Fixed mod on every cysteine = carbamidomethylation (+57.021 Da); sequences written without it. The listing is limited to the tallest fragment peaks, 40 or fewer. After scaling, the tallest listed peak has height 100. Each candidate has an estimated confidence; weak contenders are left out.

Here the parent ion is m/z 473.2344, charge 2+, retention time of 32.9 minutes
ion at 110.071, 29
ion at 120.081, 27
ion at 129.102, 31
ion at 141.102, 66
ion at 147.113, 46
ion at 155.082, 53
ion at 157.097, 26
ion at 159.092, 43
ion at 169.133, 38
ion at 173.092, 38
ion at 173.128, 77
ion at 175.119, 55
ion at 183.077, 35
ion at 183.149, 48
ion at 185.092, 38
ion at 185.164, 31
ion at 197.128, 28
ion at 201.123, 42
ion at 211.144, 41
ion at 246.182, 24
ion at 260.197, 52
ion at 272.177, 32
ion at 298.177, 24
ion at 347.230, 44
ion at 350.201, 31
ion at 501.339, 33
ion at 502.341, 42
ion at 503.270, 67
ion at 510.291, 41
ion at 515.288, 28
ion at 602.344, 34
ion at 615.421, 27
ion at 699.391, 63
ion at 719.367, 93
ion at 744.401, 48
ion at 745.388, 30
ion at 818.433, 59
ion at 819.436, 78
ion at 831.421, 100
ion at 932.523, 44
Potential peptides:
1) MDPVAWAR [99%]
Mods: none | Chemical formula: C42H64N12O11S | Matched intensity: 16% | Cleavages seen: 4 of 7 | From protein: Sushi domain containing 2 (SUSD2, F1MSE7) | Position in protein: 308-315 | Taxon: Bos taurus | Neutral mass: 944.454 Da
Annotation: {"503.270": "y4", "699.391": "y6", "175.119": "y1", "159.092": "imm(W)", "602.344": "y5", "350.201": "y6^2+"}

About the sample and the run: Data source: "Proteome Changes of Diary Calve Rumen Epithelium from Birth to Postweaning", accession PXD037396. The sample under study is from Bos taurus. Conditions of this sample: strain: Holstein; material: rumen epithelium. Protease for the digest: trypsin. Mass spectrometer Q Exactive HF, fragmentation HCD.